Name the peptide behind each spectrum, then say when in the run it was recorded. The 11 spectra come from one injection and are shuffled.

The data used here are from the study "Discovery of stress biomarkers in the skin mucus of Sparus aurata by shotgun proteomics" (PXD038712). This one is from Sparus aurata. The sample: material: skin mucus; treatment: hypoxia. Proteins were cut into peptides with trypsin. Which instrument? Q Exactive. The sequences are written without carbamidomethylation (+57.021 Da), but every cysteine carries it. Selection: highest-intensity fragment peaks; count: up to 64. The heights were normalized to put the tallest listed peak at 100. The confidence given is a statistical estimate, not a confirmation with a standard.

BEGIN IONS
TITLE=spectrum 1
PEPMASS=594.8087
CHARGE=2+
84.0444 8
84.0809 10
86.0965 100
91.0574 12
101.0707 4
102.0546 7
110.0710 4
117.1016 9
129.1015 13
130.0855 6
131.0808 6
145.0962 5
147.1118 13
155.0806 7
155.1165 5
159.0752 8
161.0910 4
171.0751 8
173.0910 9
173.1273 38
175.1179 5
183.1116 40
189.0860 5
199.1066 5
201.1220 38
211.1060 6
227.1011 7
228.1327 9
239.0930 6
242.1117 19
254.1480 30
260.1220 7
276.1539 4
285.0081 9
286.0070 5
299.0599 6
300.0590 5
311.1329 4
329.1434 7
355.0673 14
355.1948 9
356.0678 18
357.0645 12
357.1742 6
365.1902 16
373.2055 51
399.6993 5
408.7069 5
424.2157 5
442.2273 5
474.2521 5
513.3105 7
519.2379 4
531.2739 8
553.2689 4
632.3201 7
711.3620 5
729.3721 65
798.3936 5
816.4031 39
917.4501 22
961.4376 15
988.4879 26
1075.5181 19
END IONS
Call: LSATSPTGTPEK
Confidence: high
Other possibilities: none found
What each peak is: 147.1118 = y_1; 276.1539 = y_2; 474.2521 = y_4; 531.2739 = y_5; 632.3201 = y_6; 729.3721 = y_7; 365.1902 = y_7++; 408.7069 = y_8++; 917.4501 = y_9; 988.4879 = y_10; 1075.5181 = y_11; 201.1220 = b_2; 373.2055 = b_4; 816.4031 = b_9; 129.1015 = y_1-H2O; 130.0855 = y_1-NH3; 711.3620 = y_7-H2O; 399.6993 = y_8-H2O++; 183.1116 = b_2-H2O; 254.1480 = b_3-H2O; 355.1948 = b_4-H2O; 442.2273 = b_5-H2O; 798.3936 = b_9-H2O; 173.1273 = a_2; 131.0808 = internal SA-CO; 145.0962 = internal AT-CO; 155.0806 = internal AT-H2O; 159.0752 = internal SA; 161.0910 = internal TS-CO; 171.0751 = internal TS-H2O; 173.0910 = internal AT; 189.0860 = internal TS; 199.1066 = internal PT; 227.1011 = internal PE; 242.1117 = internal SAT-H2O; 260.1220 = internal SAT; 357.1742 = internal ATSP; 84.0444 = imm E-H2O; 84.0809 = imm K-NH3; 86.0965 = imm L/I; 102.0546 = imm E
Recorded at 23.4 min

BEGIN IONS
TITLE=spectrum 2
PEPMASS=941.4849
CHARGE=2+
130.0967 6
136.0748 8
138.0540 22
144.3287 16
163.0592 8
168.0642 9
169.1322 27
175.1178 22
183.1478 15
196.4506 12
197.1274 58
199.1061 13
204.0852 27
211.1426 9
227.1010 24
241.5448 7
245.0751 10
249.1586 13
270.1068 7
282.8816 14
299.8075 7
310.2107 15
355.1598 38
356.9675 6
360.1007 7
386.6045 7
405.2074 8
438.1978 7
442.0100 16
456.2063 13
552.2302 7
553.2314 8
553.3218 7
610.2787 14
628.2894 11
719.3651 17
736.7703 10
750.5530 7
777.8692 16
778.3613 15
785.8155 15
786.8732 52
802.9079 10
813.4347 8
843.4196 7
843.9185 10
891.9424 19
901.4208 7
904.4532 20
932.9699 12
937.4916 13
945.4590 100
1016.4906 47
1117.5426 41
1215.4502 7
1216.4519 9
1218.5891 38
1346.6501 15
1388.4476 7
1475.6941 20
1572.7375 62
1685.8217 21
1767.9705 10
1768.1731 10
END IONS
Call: VPLPEQTTAPESVQTER
Confidence: high
Other possibilities: none found
What each peak is: 175.1178 = y_1; 405.2074 = y_3; 719.3651 = y_6; 945.4590 = y_8; 1016.4906 = y_9; 1117.5426 = y_10; 1218.5891 = y_11; 1346.6501 = y_12; 1475.6941 = y_13; 1572.7375 = y_14; 786.8732 = y_14++; 1685.8217 = y_15; 843.4196 = y_15++; 891.9424 = y_16++; 197.1274 = b_2; 310.2107 = b_3; 937.4916 = b_9; 777.8692 = y_14-H2O++; 778.3613 = y_14-NH3++; 169.1322 = a_2; 932.9699 = precursor-NH3++; 183.1478 = internal PL-CO; 199.1061 = internal PE-CO; 211.1426 = internal PL; 227.1010 = internal PE; 355.1598 = internal PEQ; 456.2063 = internal PEQT; 628.2894 = internal PEQTTA; 843.9185 = y_15++ isotope
Recorded at 59.3 min

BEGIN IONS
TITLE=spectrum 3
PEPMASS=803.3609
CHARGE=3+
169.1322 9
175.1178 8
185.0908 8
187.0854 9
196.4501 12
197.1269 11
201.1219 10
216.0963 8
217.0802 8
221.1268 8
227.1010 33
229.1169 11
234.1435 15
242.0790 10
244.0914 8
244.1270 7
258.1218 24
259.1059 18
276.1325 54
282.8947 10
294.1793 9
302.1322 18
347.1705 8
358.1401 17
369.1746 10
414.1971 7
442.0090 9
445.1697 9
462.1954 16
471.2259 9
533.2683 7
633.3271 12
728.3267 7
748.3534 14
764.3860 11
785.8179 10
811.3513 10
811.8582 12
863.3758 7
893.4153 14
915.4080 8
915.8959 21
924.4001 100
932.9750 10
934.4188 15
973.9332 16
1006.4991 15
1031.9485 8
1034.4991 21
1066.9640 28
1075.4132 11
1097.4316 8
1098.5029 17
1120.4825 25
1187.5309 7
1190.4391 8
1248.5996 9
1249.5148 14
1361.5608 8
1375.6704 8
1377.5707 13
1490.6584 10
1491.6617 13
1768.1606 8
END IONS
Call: FQADVPEMLQEGEADDRDQSK
Confidence: high
Other possibilities: none found
What each peak is: 234.1435 = y_2; 633.3271 = y_5; 748.3534 = y_6; 863.3758 = y_7; 934.4188 = y_8; 1120.4825 = y_10; 1249.5148 = y_11; 1377.5707 = y_12; 1490.6584 = y_13; 811.3513 = y_14++; 924.4001 = y_16++; 973.9332 = y_17++; 1066.9640 = y_19++; 276.1325 = b_2; 347.1705 = b_3; 462.1954 = b_4; 915.8959 = y_16-NH3++; 258.1218 = b_2-H2O; 259.1059 = b_2-NH3; 445.1697 = b_4-NH3; 169.1322 = internal VP-CO; 197.1269 = internal VP; 216.0963 = internal QS; 227.1010 = internal PE; 244.0914 = internal DQ; 358.1401 = internal PEM; 414.1971 = internal QADV; 471.2259 = internal PEML; 728.3267 = internal PEMLQE; 811.8582 = y_14++ isotope; 1491.6617 = y_13 isotope
Recorded at 90.6 min

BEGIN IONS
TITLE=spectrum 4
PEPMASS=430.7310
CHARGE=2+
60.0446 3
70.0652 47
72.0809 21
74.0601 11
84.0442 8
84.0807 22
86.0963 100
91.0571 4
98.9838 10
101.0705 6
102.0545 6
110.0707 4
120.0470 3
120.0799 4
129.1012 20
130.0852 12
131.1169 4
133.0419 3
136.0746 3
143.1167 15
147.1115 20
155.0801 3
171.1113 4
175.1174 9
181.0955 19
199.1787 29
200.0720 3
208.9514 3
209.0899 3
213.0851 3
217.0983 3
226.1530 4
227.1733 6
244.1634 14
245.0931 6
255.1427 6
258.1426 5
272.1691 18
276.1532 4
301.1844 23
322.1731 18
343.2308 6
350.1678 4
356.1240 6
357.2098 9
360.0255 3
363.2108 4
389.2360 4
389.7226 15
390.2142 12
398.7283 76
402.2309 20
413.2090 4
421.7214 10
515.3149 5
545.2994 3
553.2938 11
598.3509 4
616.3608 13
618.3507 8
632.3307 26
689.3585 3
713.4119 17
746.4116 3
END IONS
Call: M[Oxidation]PTITGPK
Confidence: high
Other possibilities: none found
What each peak is: 147.1115 = y_1; 244.1634 = y_2; 301.1844 = y_3; 402.2309 = y_4; 515.3149 = y_5; 616.3608 = y_6; 713.4119 = y_7; 357.2098 = y_7++; 245.0931 = b_2; 129.1012 = y_1-H2O; 130.0852 = y_1-NH3; 226.1530 = y_2-H2O; 598.3509 = y_6-H2O; 181.0955 = b_2-CH4SO; 553.2938 = b_6-CH4SO; 120.0470 = a_1; 217.0983 = a_2; 398.7283 = precursor-CH4SO++; 421.7214 = precursor-H2O++; 70.0652 = imm P; 74.0601 = imm T; 84.0807 = imm K-NH3; 86.0963 = imm L/I
Recorded at 23.6 min

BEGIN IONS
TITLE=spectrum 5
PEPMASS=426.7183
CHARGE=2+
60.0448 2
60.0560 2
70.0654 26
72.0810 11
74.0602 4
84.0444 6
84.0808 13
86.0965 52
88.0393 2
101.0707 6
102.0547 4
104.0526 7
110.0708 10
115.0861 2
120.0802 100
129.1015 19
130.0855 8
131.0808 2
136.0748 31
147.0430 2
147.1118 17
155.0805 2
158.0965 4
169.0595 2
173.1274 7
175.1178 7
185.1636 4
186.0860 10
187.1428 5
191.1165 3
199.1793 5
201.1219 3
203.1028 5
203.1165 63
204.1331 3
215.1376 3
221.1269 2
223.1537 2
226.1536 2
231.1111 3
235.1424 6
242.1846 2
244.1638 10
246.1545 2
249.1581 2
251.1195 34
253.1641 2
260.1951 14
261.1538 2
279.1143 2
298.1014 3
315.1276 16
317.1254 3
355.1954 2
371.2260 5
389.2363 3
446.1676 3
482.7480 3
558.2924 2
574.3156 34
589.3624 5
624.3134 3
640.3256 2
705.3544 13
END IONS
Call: FMGQELK
Confidence: high
Other possibilities: none found
What each peak is: 147.1118 = y_1; 260.1951 = y_2; 389.2363 = y_3; 574.3156 = y_5; 705.3544 = y_6; 279.1143 = b_2; 129.1015 = y_1-H2O; 130.0855 = y_1-NH3; 242.1846 = y_2-H2O; 371.2260 = y_3-H2O; 251.1195 = a_2; 186.0860 = internal GQ; 315.1276 = internal GQE; 317.1254 = internal MGQ; 446.1676 = internal MGQE; 84.0444 = imm E-H2O; 84.0808 = imm K-NH3; 86.0965 = imm L/I; 101.0707 = imm Q; 102.0547 = imm E; 104.0526 = imm M; 120.0802 = imm F
Recorded at 46.5 min

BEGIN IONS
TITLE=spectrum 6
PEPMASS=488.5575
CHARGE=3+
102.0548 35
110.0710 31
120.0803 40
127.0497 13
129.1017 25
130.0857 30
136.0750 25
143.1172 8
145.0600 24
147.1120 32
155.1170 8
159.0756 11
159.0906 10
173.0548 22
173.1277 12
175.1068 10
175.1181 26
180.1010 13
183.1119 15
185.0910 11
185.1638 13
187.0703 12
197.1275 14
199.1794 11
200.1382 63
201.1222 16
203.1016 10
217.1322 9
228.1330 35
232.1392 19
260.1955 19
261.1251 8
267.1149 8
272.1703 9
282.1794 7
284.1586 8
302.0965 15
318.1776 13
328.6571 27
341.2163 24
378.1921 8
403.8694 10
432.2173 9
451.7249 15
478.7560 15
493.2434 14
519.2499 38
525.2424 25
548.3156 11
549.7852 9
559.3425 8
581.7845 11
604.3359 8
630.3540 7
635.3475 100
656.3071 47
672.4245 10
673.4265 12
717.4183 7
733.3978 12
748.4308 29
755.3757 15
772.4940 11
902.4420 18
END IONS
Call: DGELM[Oxidation]FVHSAEGR
Confidence: high
Other possibilities: none found
What each peak is: 175.1181 = y_1; 232.1392 = y_2; 432.2173 = y_4; 519.2499 = y_5; 656.3071 = y_6; 328.6571 = y_6++; 755.3757 = y_7; 378.1921 = y_7++; 902.4420 = y_8; 451.7249 = y_8++; 525.2424 = y_9++; 581.7845 = y_10++; 173.0548 = b_2; 302.0965 = b_3; 493.2434 = y_9-CH4SO++; 549.7852 = y_10-CH4SO++; 145.0600 = a_2; 102.0548 = imm E; 110.0710 = imm H; 120.0803 = imm F
Recorded at 76.3 min

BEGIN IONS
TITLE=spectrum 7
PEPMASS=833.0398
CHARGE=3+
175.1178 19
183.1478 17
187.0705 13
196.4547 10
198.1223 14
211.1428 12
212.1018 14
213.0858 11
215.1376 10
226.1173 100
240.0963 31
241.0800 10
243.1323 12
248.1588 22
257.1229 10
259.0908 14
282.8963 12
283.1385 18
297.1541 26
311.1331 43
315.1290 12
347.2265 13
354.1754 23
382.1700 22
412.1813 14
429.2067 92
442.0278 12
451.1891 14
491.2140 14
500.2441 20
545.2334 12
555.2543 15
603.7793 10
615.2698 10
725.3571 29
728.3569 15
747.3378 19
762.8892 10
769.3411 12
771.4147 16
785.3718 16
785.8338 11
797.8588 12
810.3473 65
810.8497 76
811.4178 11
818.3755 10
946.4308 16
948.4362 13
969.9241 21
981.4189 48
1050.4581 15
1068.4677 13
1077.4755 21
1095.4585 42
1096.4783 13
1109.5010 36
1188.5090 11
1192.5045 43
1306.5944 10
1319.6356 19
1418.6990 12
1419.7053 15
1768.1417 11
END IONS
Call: ERAEEIGYEDPINPDYESTNR
Confidence: high
Other possibilities: none found
What each peak is: 175.1178 = y_1; 769.3411 = y_6; 981.4189 = y_8; 491.2140 = y_8++; 1095.4585 = y_9; 615.2698 = b_5; 728.3569 = b_6; 785.3718 = b_7; 948.4362 = b_8; 1077.4755 = b_9; 1192.5045 = b_10
Recorded at 77.5 min

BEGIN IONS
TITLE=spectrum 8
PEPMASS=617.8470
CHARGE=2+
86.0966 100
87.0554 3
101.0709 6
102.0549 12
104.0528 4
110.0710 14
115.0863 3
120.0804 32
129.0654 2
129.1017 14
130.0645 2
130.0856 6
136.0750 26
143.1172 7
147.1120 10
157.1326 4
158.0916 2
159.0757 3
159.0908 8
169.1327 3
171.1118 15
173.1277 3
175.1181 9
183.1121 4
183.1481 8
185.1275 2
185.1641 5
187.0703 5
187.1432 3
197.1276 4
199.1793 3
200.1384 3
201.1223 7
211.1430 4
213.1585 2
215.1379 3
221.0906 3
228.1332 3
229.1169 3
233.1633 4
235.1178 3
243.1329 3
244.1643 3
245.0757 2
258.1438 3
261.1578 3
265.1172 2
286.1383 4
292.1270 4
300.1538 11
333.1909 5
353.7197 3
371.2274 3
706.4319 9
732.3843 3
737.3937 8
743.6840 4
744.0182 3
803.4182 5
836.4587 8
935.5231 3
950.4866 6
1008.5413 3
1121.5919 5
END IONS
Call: LGEVVSFGLWK
Confidence: high
Other possibilities: none found
What each peak is: 147.1120 = y_1; 333.1909 = y_2; 737.3937 = y_6; 836.4587 = y_7; 935.5231 = y_8; 1121.5919 = y_10; 171.1118 = b_2; 300.1538 = b_3; 732.3843 = b_7; 129.1017 = y_1-H2O; 130.0856 = y_1-NH3; 143.1172 = a_2; 159.0757 = internal GE-CO; 187.0703 = internal GE; 201.1223 = internal EV-CO; 229.1169 = internal EV; 286.1383 = internal GEV; 292.1270 = internal SFG; 86.0966 = imm L/I; 102.0549 = imm E; 120.0804 = imm F; 159.0908 = imm W
Recorded at 136.5 min

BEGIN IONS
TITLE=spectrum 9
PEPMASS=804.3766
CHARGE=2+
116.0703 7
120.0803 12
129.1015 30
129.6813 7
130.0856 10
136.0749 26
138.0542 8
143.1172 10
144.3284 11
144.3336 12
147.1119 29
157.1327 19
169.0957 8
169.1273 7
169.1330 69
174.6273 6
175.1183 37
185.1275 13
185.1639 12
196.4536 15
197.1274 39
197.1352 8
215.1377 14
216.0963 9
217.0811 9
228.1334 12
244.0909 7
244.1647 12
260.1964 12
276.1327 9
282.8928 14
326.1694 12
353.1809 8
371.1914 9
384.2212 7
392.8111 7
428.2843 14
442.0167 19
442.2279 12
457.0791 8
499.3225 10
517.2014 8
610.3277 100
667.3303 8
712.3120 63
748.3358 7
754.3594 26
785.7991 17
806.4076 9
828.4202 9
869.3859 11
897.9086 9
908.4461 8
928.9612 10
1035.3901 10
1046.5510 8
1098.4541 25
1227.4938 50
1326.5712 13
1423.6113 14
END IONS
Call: IAPVENDDSYDELK
Confidence: high
Other possibilities: none found
What each peak is: 147.1119 = y_1; 260.1964 = y_2; 667.3303 = y_5; 754.3594 = y_6; 869.3859 = y_7; 1098.4541 = y_9; 1227.4938 = y_10; 1326.5712 = y_11; 1423.6113 = y_12; 712.3120 = y_12++; 185.1275 = b_2; 129.1015 = y_1-H2O; 130.0856 = y_1-NH3; 157.1327 = a_2; 326.1694 = internal PVE; 136.0749 = imm Y
Recorded at 64.2 min

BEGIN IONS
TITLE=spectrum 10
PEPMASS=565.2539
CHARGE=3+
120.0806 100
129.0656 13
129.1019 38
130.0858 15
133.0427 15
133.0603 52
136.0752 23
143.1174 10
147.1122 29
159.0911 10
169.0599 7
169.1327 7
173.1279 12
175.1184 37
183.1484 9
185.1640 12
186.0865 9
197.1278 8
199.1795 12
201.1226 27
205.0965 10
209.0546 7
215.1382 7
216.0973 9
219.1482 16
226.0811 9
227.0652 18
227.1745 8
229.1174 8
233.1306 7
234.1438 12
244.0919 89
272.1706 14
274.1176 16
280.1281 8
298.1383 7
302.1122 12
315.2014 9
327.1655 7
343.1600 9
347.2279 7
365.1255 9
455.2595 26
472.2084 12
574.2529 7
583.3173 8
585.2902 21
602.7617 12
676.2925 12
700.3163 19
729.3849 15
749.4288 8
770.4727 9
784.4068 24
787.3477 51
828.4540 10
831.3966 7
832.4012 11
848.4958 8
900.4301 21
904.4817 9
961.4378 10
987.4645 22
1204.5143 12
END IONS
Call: DQVFGCSLSDLCHR
Confidence: high
Other possibilities: none found
What each peak is: 175.1184 = y_1; 472.2084 = y_3; 585.2902 = y_4; 700.3163 = y_5; 787.3477 = y_6; 900.4301 = y_7; 987.4645 = y_8; 574.2529 = y_9++; 1204.5143 = y_10; 602.7617 = y_10++; 676.2925 = y_11++; 244.0919 = b_2; 343.1600 = b_3; 226.0811 = b_2-H2O; 227.0652 = b_2-NH3; 216.0973 = a_2; 173.1279 = internal SL-CO; 201.1226 = internal SL; 205.0965 = internal FG; 229.1174 = internal DL; 365.1255 = internal FGC; 120.0806 = imm F; 133.0427 = imm C(cam)
Recorded at 87.7 min

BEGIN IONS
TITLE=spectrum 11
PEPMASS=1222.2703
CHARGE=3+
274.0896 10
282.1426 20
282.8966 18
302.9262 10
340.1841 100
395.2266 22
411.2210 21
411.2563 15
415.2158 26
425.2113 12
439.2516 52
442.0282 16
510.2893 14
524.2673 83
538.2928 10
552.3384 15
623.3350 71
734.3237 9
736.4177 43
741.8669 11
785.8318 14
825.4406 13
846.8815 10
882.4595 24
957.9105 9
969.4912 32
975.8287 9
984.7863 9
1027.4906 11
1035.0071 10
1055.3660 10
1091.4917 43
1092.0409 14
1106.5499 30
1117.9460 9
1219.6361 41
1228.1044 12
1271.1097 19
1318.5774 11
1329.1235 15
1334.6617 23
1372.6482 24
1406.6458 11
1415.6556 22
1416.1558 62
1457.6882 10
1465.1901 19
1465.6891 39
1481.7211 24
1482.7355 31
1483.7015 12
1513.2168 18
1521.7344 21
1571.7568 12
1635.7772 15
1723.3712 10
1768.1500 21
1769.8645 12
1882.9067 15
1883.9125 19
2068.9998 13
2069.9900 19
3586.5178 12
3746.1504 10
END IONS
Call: [Acetyl]-AAPLEVIVSSDSGSQLWNSTVFDLHSGSSLLSYR
Confidence: high
Other possibilities: none found
What each peak is: 425.2113 = y_3; 538.2928 = y_4; 825.4406 = y_7; 882.4595 = y_8; 969.4912 = y_9; 1106.5499 = y_10; 1219.6361 = y_11; 1334.6617 = y_12; 1481.7211 = y_13; 1882.9067 = y_17; 2068.9998 = y_18; 1035.0071 = y_18++; 1271.1097 = y_23++; 1415.6556 = y_26++; 1465.1901 = y_27++; 1521.7344 = y_28++; 1635.7772 = y_30++; 282.1426 = b_3; 395.2266 = b_4; 524.2673 = b_5; 623.3350 = b_6; 736.4177 = b_7; 1483.7015 = b_15; 1406.6458 = y_26-H2O++; 1513.2168 = y_28-NH3++; 1465.6891 = b_15-H2O; 340.1841 = internal PLE; 411.2210 = internal APLE; 439.2516 = internal PLEV; 552.3384 = internal PLEVI; 1416.1558 = y_26++ isotope; 1482.7355 = y_13 isotope; 1883.9125 = y_17 isotope; 2069.9900 = y_18 isotope
Recorded at 151.8 min